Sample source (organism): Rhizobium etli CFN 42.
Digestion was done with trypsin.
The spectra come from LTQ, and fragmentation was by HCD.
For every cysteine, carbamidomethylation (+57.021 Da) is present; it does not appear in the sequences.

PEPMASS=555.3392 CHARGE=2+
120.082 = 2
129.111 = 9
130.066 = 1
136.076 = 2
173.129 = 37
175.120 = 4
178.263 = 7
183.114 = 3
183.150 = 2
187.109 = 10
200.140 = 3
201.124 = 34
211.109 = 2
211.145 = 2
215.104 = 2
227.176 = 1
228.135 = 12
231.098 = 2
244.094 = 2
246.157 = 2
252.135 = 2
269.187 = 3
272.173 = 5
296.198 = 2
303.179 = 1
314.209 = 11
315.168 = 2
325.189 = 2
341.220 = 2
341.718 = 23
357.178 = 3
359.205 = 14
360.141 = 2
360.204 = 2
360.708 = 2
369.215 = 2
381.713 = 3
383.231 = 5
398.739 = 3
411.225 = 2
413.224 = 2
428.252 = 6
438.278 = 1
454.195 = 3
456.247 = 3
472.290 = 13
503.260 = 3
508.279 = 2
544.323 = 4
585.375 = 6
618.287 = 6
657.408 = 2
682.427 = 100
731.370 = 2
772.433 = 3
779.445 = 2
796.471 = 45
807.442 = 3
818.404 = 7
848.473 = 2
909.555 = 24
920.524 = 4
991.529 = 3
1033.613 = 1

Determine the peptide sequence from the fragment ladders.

Precursor at m/z 555.3392 and 2+, hence neutral mass 1108.664 Da.

We read the y series from the C-terminus, starting from water plus a proton (19.018):
y1 175.120: +156.102 = R
y2 272.173: +97.053 = P
y3 359.205: +87.032 = S
y4 472.290: +113.085 = L/I
y5 585.375: +113.085 = L/I
y6 682.427: +97.052 = P
y7 796.471: +114.044 = N
y8 909.555: +113.084 = L/I
From the last y ion up to MH+: 200.12 = possibly L/I + S, or T + V (order not shown)

b ladder (N-terminus first), start = proton (1.007):
b2 201.124: +200.117 = possibly L/I + S, or T + V (order not shown)
b3 314.209: +113.085 = L/I
b4 428.252: +114.043 = N

Partial sequence: [200.117 Da]LNPLLSPR. Each L may be isoleucine.

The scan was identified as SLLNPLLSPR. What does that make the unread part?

SL weighs 200.116, for the gap of 200.117.
Total: 1108.660 Da calculated, 1108.664 Da from the precursor.

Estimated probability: 99%
Ions assigned:
- 682.427: y6+
- 796.471: y7+
- 173.129: a2+
- 201.124: b2+
- 909.555: y8+
- 341.718: y6++
- 359.205: y3+
- 472.290: y4+
- 228.135: LN internal
- 314.209: b3+
- 585.375: y5+
- 428.252: b4+
- 272.173: y2+
- 175.120: y1+
- 183.114: b2-H2O+
- 398.739: y7++
- 200.140: LN-CO internal
- 183.150: PL-CO internal
- 211.145: PL internal
- 296.198: b3-H2O+
- 325.189: LNP internal
- 341.220: LLN internal
- 508.279: b5-NH3+
- 779.445: y7-NH3+
- 411.225: b4-NH3+
- 227.176: LL internal